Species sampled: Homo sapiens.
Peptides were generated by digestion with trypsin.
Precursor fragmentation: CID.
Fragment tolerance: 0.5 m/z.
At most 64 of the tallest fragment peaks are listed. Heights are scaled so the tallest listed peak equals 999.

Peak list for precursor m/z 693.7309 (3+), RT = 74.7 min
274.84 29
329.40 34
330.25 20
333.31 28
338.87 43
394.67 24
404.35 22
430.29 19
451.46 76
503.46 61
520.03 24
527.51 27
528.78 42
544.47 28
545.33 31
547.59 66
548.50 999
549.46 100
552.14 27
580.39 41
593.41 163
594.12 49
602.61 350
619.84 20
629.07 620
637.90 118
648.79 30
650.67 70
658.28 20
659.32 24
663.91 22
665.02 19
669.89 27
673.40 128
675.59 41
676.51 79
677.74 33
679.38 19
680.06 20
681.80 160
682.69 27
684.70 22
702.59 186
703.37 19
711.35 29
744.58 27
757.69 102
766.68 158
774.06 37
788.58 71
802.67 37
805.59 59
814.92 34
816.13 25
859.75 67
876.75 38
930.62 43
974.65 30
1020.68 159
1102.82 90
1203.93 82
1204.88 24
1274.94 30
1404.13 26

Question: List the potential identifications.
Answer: (+304.21)-VVVWADQTAEQPK(+304.21)
Assignment confidence: 99%

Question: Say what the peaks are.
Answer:
y2: 548.50
b9-H2O 2+: 629.07
b8 2+ or b3: 602.61
b10 2+: 702.59
b8-H2O 2+: 593.41
b11 2+: 766.68
b9 2+ or y9-NH3 2+: 637.90
b11-H2O 2+: 757.69
y2 iso1: 549.46
b7: 1102.82
b8: 1203.93
y3: 676.51
y1: 451.46
b5: 859.75
b2: 503.46
y4: 805.59
y3 2+: 338.87
y5: 876.75
b6: 974.65
b9: 1274.94
y2 2+: 274.84
y7-H2O 2+: 544.47
b7 2+: 552.14
b8 iso1: 1204.88
b1: 404.35